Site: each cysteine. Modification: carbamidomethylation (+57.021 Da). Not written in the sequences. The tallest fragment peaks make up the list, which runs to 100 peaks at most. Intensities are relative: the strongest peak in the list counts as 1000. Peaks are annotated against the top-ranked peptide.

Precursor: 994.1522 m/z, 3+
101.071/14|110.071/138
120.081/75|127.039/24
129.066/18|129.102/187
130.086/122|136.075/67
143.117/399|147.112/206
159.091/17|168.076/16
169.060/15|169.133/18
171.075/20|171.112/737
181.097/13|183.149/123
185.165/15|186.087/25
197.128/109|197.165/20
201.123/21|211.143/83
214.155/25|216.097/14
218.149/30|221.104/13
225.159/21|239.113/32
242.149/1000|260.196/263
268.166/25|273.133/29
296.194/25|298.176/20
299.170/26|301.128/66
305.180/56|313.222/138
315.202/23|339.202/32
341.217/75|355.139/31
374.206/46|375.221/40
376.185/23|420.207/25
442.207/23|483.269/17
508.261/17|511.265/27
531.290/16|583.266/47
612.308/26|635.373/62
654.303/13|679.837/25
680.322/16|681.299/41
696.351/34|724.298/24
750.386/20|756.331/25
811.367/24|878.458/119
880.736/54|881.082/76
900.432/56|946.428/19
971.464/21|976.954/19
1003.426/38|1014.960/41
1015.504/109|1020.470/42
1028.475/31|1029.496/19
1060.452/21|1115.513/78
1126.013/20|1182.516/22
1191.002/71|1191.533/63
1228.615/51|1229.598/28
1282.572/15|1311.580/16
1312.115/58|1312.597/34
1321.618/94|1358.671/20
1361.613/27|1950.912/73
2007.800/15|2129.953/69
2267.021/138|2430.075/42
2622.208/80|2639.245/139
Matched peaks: y1 at 147.112, y2 at 260.196, y3 at 375.221, y5 at 635.373, y8 at 878.458, y9 at 1015.504, y9²⁺ at 508.261, y12 at 1358.671, y12²⁺ at 679.837, y18²⁺ at 1014.960, y19 at 2129.953, y20 at 2267.021, y21 at 2430.075, b2 at 171.112, b3 at 242.149, b4 at 341.217, y1-H2O at 129.102, y1-NH3 at 130.086, y23-H2O at 2622.208, y23-NH3²⁺ at 1312.115, a2 at 143.117, a3 at 214.155, a4 at 313.222, GA internal at 129.066, VP-CO internal at 169.133, PI-CO internal at 183.149, VP internal at 197.128, PI internal at 211.143, NT internal at 216.097, HT-H2O internal at 221.104, HT internal at 239.113, AVP internal at 268.166, YH-CO internal at 273.133, YH internal at 301.128, PIY internal at 374.206, DLF internal at 376.185, PIYH internal at 511.265, PIYHT internal at 612.308, imm Q at 101.071, imm H at 110.071, imm F at 120.081, imm Y at 136.075
Putative peptide: AVAVPIYHTSSYAFDNTQHGADLFDLK
Est. probability: 0.99
Mods: none
Precursor mass error: -1.8 ppm
Matched intensity: 72%
Backbone bonds with an ion: 14 of 26
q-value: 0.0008
Measured neutral mass: 2979.435 Da
Residues the ladder does not order: A1-V2, P5-I6, S10-D15, N16-Q18, G20-D22, L23-F24

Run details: Enzyme: trypsin. Spectrometer: Q Exactive. Charge deconvolution was applied to those fragments whose charge was readable.